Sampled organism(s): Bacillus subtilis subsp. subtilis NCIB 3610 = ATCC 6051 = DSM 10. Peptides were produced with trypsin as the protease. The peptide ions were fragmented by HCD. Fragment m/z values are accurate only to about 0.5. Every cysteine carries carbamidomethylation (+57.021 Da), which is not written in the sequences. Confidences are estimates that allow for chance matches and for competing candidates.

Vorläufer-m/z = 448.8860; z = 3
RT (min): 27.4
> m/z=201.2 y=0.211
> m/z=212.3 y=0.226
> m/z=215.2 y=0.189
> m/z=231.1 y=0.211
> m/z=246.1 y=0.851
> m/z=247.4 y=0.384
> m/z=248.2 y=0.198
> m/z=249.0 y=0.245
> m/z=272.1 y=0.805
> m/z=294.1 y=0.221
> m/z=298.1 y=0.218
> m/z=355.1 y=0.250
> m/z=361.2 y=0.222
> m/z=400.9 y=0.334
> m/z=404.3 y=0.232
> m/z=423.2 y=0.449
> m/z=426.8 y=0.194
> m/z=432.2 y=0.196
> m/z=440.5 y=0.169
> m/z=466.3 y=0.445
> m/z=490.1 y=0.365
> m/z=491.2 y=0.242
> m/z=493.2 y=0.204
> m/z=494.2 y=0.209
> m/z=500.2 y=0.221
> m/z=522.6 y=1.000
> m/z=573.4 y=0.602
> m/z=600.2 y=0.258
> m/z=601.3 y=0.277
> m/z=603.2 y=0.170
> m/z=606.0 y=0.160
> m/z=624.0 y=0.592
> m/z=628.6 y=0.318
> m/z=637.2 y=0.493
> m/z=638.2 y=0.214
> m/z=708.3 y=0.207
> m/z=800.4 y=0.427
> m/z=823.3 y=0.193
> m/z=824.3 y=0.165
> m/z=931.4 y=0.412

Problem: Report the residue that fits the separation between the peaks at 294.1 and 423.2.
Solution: Gap: 129.1 | Match: glutamate (E) | Residue mass: 129.0

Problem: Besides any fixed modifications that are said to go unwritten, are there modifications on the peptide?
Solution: Negative.

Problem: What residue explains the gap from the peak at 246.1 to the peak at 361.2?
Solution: Observed difference: 115.1. Matching residue: aspartate (D). Residue mass: 115.0.

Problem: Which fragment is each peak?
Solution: {"b3(2+)": 212.3, "y2": 246.1, "b2": 294.1, "b5(2+)": 355.1, "y3": 361.2, "b3": 423.2, "y4": 490.1, "b7(2+)": 493.2, "a4": 494.2, "y5": 637.2, "y5 13C": 638.2, "b5": 708.3, "y6": 823.3}

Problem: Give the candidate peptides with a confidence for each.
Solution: RHEVWFEDAR
Probability correct: 99%

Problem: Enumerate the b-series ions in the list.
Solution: b2, b3, b5 and b7.

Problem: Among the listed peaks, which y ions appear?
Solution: y2, y3, y4, y5 and y6.